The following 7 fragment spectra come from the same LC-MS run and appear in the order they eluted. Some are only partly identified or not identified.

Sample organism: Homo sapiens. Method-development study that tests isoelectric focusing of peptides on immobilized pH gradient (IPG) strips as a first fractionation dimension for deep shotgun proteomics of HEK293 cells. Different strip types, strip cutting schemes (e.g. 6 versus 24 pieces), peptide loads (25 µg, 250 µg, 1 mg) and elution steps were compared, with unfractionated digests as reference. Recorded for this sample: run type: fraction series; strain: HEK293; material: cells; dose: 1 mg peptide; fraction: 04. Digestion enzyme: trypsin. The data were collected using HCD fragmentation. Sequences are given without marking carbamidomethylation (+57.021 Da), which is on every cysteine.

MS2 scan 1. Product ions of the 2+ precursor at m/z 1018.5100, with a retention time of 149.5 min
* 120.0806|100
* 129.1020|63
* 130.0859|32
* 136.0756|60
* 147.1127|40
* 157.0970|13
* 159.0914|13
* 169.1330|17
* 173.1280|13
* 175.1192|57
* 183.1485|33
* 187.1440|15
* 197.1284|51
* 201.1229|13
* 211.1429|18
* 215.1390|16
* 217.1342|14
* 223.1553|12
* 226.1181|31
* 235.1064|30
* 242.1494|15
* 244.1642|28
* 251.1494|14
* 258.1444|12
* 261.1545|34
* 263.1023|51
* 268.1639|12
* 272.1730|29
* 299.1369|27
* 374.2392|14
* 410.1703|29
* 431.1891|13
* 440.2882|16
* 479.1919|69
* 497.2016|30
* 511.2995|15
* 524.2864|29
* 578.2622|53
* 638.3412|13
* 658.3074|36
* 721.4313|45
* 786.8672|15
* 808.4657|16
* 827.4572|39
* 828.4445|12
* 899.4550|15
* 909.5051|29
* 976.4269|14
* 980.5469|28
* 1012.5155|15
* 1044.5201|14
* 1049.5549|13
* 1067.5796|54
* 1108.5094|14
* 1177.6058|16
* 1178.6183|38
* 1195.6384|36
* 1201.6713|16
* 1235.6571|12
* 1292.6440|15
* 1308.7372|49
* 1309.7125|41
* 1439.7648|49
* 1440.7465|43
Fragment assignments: 147.1127 y1 +K | 261.1545 y2 +N | 374.2392 y3 +I | 511.2995 y4 +H | 721.4313 y6 +PL | 808.4657 y7 +S | 909.5051 y8 +T | 980.5469 y9 +A | 1067.5796 y10 +S | 1195.6384 y11 +Q | 1308.7372 y12 +L | 1439.7648 y13 +M | 263.1023 b2 +DF | 410.1703 b3 +F | 497.2016 b4 +S | 129.1020 y1-H2O | 130.0859 y1-NH3 | 1178.6183 y11-NH3 | 479.1919 b4-H2O | 578.2622 b5-H2O | 1108.5094 b10-H2O | 235.1064 a2 | 183.1485 PL-CO internal | 211.1429 PL internal | 223.1553 LH-CO internal | 242.1494 LQ internal | 251.1494 LH internal | 120.0806 immonium F
Rank 1: DFFSVMLQSATSPLHINK selected as M+1
Chance of being right: 0.90
Other candidates: -
Mods: none | Elemental formula: C92H143N23O27S | Matched intensity: 55% | Organism: Homo sapiens

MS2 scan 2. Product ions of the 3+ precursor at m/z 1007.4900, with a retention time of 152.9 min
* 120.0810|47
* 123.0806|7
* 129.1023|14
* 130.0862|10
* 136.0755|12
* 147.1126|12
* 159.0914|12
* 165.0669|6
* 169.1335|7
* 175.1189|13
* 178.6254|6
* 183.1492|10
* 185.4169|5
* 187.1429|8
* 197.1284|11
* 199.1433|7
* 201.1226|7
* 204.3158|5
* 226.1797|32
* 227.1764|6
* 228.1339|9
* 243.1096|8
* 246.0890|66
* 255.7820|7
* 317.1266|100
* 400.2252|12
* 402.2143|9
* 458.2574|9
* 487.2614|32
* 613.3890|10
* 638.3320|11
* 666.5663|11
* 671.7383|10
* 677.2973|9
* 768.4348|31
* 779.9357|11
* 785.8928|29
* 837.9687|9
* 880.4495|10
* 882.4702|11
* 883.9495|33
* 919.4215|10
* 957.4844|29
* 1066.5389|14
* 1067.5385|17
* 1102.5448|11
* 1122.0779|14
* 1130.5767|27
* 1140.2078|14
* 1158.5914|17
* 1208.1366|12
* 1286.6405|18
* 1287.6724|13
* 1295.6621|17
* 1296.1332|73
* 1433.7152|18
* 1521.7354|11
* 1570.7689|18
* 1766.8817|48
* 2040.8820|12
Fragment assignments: 175.1189 y1 +R | 400.2252 y3 +PQ | 487.2614 y4 +S | 768.4348 y7 +PAL | 882.4702 y8 +N | 1158.5914 y10 +EF | 1286.6405 y11 +Q | 1433.7152 y12 +F | 1570.7689 y13 +H | 785.8928 y13++ | 1766.8817 y15 +PV | 883.9495 y15++ | 957.4844 y16++ +F | 1066.5389 y18++ +AF | 1130.5767 y19++ +Q | 246.0890 b2 +MN | 317.1266 b3 +A | 169.1335 PV-CO internal | 197.1284 PV internal | 201.1226 IS internal | 120.0810 immonium F | 159.0914 immonium W
Rank 1: MNAISGWQAFFPVHFQEFNPALSPQR selected as M+1
Chance of being right: 0.85
Other candidates: none of these [0.15]
Mods: none | Elemental formula: C141H199N37O36S | Matched intensity: 56% | Organism: Homo sapiens

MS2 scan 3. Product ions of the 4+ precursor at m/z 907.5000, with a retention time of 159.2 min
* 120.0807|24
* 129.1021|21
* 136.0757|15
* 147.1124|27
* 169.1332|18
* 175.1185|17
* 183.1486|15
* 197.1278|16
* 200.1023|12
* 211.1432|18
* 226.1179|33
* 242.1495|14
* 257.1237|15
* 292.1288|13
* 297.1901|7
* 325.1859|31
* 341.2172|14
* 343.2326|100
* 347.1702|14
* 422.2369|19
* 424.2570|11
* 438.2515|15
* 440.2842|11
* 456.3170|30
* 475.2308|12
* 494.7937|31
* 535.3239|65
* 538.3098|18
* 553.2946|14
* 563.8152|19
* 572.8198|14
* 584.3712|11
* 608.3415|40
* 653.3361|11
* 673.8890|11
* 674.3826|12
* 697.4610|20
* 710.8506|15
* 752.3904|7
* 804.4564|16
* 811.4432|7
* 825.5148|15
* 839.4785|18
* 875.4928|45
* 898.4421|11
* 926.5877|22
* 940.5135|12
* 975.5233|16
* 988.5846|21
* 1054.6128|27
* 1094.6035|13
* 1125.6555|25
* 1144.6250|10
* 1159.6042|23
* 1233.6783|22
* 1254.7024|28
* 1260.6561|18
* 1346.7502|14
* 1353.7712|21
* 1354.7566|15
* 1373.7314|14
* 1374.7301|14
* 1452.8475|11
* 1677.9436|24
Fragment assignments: 147.1124 y1 +K | 343.2326 y3 +PV | 456.3170 y4 +I | 584.3712 y5 +Q | 697.4610 y6 +L | 825.5148 y7 +Q | 1054.6128 y9 +QT | 1125.6555 y10 +A | 1254.7024 y11 +E | 1353.7712 y12 +V | 1452.8475 y13 +V | 1677.9436 y15 +PQ | 839.4785 y15++ | 211.1432 b2 +LP | 535.3239 b6 | 804.4564 b9 +PTA | 875.4928 b10 +A | 988.5846 b11 +L | 1233.6783 b14 +SSA | 1346.7502 b15 +L | 129.1021 y1-H2O | 1144.6250 b13-H2O | 183.1486 a2 | 169.1332 VP-CO internal | 197.1278 VP internal | 200.1023 AQ internal | 226.1179 QP internal | 242.1495 LQ internal | 257.1237 QQ internal | 325.1859 PQV internal | 347.1702 QFA internal | 422.2369 PPAGV internal | 424.2570 PQVV internal | 475.2308 QFAQ internal | 553.2946 PQVVE internal | 120.0807 immonium F
Rank 1: LPPAGVPTAALSSALQFAQQPQVVEAQTQLQIPVK selected as M+1
Chance of being right: 0.80
Other candidates: LPPAGVPTAALSSALQFAQQ[+0.9840]PQVVEAQTQLQIPVK [0.05]; none of these [0.15]
Organism: Homo sapiens

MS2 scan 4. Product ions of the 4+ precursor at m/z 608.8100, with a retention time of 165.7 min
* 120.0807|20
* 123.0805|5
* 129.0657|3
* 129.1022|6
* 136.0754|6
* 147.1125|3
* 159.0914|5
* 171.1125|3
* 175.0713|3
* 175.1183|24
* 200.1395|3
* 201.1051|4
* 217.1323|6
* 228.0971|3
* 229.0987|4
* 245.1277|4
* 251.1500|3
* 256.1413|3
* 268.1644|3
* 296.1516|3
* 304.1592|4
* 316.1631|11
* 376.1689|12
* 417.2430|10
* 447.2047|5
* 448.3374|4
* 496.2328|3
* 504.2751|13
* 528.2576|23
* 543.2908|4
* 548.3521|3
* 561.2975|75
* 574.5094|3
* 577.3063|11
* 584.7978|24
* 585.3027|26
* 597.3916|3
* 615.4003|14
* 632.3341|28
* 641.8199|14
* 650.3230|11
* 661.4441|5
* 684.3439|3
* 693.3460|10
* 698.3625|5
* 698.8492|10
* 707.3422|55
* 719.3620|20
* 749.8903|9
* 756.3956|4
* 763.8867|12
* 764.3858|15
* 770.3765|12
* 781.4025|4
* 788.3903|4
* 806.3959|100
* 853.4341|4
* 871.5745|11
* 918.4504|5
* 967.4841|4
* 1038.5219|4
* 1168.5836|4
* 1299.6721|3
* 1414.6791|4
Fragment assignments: 175.1183 y1 +R | 304.1592 y2 +E | 417.2430 y3 +L | 504.2751 y4 +S | 561.2975 y5 +G | 632.3341 y6 +A | 719.3620 y7 +S | 806.3959 y8 +S | 229.0987 b2 +MP | 376.1689 b3 +F | 447.2047 b4 +A | 918.4504 b8 | 528.2576 b9++ +H | 1168.5836 b10 +L | 584.7978 b10++ | 650.3230 b11++ +M | 707.3422 b12++ +N | 763.8867 b13++ +I | 543.2908 y5-H2O | 788.3903 y8-H2O | 201.1051 a2 | 129.0657 AG internal | 175.0713 SS internal | 217.1323 PF-CO internal | 245.1277 PF internal | 251.1500 IH internal | 316.1631 PFA internal | 496.2328 HLMN internal | 120.0807 immonium F | 159.0914 immonium W | 585.3027 b10++ isotope | 764.3858 b13++ isotope
Rank 1: MPFAWTAIHLMNIVSSAGSLER selected as M+1
Chance of being right: 0.90
Other candidates: -
Mods: none | Elemental formula: C109H171N29O30S2 | Matched intensity: 75% | Organism: Homo sapiens

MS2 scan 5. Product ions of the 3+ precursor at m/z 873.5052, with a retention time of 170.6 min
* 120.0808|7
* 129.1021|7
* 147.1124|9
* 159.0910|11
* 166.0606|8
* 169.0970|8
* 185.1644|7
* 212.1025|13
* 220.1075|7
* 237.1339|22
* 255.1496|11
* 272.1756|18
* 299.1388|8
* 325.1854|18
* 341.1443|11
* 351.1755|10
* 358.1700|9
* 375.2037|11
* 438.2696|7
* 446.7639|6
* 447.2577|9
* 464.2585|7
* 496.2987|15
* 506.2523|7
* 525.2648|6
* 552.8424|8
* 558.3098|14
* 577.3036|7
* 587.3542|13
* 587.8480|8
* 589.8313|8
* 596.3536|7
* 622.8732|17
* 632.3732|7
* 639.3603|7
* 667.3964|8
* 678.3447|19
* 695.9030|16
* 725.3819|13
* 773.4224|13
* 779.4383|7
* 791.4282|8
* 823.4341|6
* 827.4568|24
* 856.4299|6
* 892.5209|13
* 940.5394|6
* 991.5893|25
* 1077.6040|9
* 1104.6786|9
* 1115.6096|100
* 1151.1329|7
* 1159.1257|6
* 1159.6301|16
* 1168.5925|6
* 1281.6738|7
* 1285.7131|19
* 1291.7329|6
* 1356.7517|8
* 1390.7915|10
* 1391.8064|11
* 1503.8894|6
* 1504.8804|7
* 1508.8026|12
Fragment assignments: 147.1124 y1 +K | 577.3036 y5 | 678.3447 y6 +T | 791.4282 y7 +I | 1115.6096 y10 +PNL | 558.3098 y10++ | 1285.7131 y12 +GI | 1356.7517 y13 +A | 779.4383 b7 | 892.5209 b8 +I | 446.7639 b8++ | 991.5893 b9 +V | 496.2987 b9++ | 1104.6786 b10 +I | 552.8424 b10++ | 596.3536 b11++ +S | 667.3964 b13++ +AA | 1390.7915 b14 +G | 695.9030 b14++ | 1503.8894 b15 +I | 129.1021 y1-H2O | 773.4224 y7-H2O | 587.3542 b11-H2O++ | 587.8480 b11-NH3++ | 622.8732 b12-H2O++ | 212.1025 PN internal | 325.1854 IPN internal | 438.2696 IPNL internal | 1391.8064 b14 isotope | 1504.8804 b15 isotope
Rank 1: KHTILADIVISAAGIPNLITADMIK
Chance of being right: 0.90
Other candidates: -
Mods: none | Elemental formula: C118H204N30O34S | Matched intensity: 57% | Organism: Homo sapiens

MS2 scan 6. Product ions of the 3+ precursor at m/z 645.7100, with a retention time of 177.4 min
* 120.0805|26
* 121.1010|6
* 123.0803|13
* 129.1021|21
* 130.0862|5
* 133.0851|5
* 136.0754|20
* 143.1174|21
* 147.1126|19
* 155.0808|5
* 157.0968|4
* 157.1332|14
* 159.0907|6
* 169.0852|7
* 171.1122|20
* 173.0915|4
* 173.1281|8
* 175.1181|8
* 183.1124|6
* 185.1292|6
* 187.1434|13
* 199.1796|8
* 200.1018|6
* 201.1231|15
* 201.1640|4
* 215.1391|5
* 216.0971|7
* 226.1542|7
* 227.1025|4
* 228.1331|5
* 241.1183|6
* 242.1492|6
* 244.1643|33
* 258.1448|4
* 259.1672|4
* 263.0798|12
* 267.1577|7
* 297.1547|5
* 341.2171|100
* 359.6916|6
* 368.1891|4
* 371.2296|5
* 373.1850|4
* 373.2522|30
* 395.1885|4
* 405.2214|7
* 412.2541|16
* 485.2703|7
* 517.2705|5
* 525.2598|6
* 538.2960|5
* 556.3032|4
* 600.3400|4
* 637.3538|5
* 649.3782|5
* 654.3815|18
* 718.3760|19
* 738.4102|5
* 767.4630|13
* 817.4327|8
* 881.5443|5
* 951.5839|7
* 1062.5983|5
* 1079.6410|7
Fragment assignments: 147.1126 y1 +K | 244.1643 y2 +P | 341.2171 y3 +P | 412.2541 y4 +A | 654.3815 y6 +EL | 767.4630 y7 +L | 951.5839 y9 +AL | 1079.6410 y10 +Q | 171.1122 b2 +GL | 258.1448 b3 +S | 485.2703 b5 +QV | 556.3032 b6 +A | 129.1021 y1-H2O | 130.0862 y1-NH3 | 226.1542 y2-H2O | 637.3538 y6-NH3 | 368.1891 b4-H2O | 538.2960 b6-H2O | 738.4102 b8-H2O | 143.1174 a2 | 157.1332 AL-CO internal | 173.1281 LS-CO internal | 183.1124 LS-H2O internal | 185.1292 AL internal | 200.1018 QA internal | 201.1231 LS internal | 216.0971 SQ internal | 228.1331 QV internal | 371.2296 VAVT internal
Rank 1: GLSQVAVTVQALLELAPPK selected as M+1
Chance of being right: 0.85
Other candidates: GLSQVAVTVQ[+0.9840]ALLELAPPK [0.05]
Mods: none | Elemental formula: C88H152N22O26 | Matched intensity: 58% | Organism: Homo sapiens

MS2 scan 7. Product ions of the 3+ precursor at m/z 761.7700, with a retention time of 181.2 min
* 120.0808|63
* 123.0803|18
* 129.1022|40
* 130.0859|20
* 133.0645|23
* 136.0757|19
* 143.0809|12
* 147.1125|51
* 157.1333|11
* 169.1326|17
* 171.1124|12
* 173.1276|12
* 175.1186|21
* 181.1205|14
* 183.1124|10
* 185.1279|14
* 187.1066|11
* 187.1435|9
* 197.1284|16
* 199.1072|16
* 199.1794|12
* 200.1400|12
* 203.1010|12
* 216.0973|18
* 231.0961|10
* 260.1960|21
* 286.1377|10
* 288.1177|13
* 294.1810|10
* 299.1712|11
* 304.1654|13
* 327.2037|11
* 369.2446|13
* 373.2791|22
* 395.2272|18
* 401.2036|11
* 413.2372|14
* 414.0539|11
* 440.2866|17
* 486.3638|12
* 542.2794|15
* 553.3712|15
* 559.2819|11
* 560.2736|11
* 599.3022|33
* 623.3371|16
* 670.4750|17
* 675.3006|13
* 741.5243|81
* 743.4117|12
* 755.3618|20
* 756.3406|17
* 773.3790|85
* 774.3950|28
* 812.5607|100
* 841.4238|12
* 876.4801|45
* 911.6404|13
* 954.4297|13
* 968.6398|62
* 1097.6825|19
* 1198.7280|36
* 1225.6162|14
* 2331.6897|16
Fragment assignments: 147.1125 y1 +K | 260.1960 y2 +L | 373.2791 y3 +L | 187.1435 y3++ | 486.3638 y4 +L | 670.4750 y6 +AL | 741.5243 y7 +A | 812.5607 y8 +A | 911.6404 y9 +V | 968.6398 y10 +G | 1097.6825 y11 +E | 1198.7280 y12 +T | 143.0809 b2 +AA | 773.3790 b8 | 129.1022 y1-H2O | 130.0859 y1-NH3 | 755.3618 b8-H2O | 756.3406 b8-NH3 | 157.1333 AL-CO internal | 169.1326 VP-CO internal | 171.1124 VA internal | 185.1279 AL internal | 197.1284 VP internal | 199.1072 PT internal | 203.1010 TE-CO internal | 216.0973 SQ internal | 231.0961 TE internal | 286.1377 EGV internal | 288.1177 TEG internal | 299.1712 GVAA internal | 327.2037 AAAL internal | 401.2036 ITEG internal | 413.2372 PTIT internal | 542.2794 PTITE internal | 599.3022 PTITEG internal
Rank 1: AASQSTQVPTITEGVAAALLLLK selected as M+1
Chance of being right: 0.90
Other candidates: -
Mods: none | Elemental formula: C101H176N26O33 | Matched intensity: 64% | Organism: Homo sapiens